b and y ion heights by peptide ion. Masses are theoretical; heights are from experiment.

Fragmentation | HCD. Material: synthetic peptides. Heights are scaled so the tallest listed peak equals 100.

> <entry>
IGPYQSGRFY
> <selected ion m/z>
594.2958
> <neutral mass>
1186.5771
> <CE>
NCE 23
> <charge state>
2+
171.11:3% <b2>
182.08:2% <y1>
268.17:2% <b3>
329.15:3% <y2>
430.22:1% <b8 2+>
431.23:2% <b4>
503.76:6% <b9 2+>
509.24:100% <y8 2+>
537.75:36% <y9 2+>
542.27:8% <y4>
559.29:5% <b5>
629.30:18% <y5>
757.36:11% <y6>
859.44:2% <b8>
920.43:4% <y7>
1017.48:4% <y8>
1074.50:7% <y9>

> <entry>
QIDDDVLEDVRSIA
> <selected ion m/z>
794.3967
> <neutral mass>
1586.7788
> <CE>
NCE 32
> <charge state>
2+
203.14:2% <y2>
242.15:62% <b2>
357.18:16% <b3>
446.27:21% <y4>
472.20:8% <b4>
545.34:91% <y5>
587.23:13% <b5>
660.37:35% <y6>
686.30:6% <b6>
693.33:3% <b12 2+>
789.41:56% <y7>
902.49:100% <y8>
1001.56:38% <y9>
1116.59:30% <y10>
1231.62:26% <y11>
1298.62:3% <b11>
1346.64:95% <y12>

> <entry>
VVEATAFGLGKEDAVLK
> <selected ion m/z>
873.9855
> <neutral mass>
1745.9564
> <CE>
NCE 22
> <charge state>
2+
147.11:67% <y1>
199.14:31% <b2>
260.20:71% <y2>
399.22:30% <b4>
430.30:49% <y4>
500.27:55% <b5>
571.31:65% <b6>
674.37:28% <y6>
674.88:24% <y13 2+>
694.86:37% <b14 2+>
710.40:52% <y14 2+>
718.38:27% <b7>
744.39:22% <b15 2+>
774.92:92% <y15 2+>
859.49:77% <y8>
888.48:33% <b9>
972.57:19% <y9>
1029.59:83% <y10>
1176.66:100% <y11>
1247.70:36% <y12>
1317.67:24% <b13>
1348.75:22% <y13>
1388.71:20% <b14>
1487.77:60% <b15>
1600.86:22% <b16>

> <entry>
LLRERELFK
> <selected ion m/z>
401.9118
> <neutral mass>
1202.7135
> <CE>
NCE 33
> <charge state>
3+
147.11:22% <y1>
227.18:3% <b2>
294.18:6% <y2>
334.71:18% <b5 2+>
383.28:2% <b3>
399.24:100% <b6 2+>
455.78:44% <b7 2+>
489.28:1% <y7 2+>
512.32:3% <b4>
529.31:23% <b8 2+>
545.82:6% <y8 2+>
910.55:3% <b7>